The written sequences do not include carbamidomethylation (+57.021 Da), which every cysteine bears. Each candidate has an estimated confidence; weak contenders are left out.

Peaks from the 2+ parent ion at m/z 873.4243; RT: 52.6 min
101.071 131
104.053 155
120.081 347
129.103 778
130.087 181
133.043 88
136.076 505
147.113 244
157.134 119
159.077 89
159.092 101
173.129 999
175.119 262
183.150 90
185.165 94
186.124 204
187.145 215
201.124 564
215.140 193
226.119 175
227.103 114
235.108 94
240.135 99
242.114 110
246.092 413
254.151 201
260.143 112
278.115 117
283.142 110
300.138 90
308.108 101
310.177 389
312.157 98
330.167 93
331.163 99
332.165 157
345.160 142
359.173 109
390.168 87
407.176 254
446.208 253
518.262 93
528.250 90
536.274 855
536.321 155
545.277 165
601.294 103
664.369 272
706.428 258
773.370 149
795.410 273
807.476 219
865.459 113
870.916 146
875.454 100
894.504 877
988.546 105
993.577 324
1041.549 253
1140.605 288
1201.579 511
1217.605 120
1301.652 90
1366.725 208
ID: SIMNVCFVMKPEYK
Certainty: 0.99
Not ruled out: none found
PTMs: only the fixed ones
Intensity explained: 60%
Backbone bonds with an ion: 10 of 13
Observed mass: 1744.834 Da
Peak labels:
104.053,imm(M)
120.081,imm(F)
129.103,y1-H2O
130.087,y1-NH3
133.043,imm(C(cam))
136.076,imm(Y)
147.113,y1
173.129,a2
201.124,b2
227.103,PE internal
246.092,MN internal
260.143,MK internal
308.108,CF internal
310.177,y2
332.165,b3
345.160,MNV internal
359.173,IMN internal
390.168,PEY internal
407.176,VCF internal
446.208,b4
518.262,y4-H2O
528.250,b5-NH3
536.274,y4
545.277,b5
601.294,y9++
664.369,y5
773.370,y12++
795.410,y6
1041.549,y8
1201.579,y9

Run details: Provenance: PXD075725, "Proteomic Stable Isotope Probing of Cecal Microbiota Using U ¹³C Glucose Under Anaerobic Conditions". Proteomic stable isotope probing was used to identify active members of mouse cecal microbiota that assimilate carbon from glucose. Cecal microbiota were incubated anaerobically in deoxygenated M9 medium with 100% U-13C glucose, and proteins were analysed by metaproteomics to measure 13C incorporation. Sample conditions: organism: mouse cecal microbiota; treatment: 100% U-13C glucose labelling; medium: deoxygenated M9 medium with 0.3 g/L sodium thioglycolate; setting: anaerobic incubation. The protease used was trypsin. MS instrument: Orbitrap Fusion Lumos | fragmentation: HCD.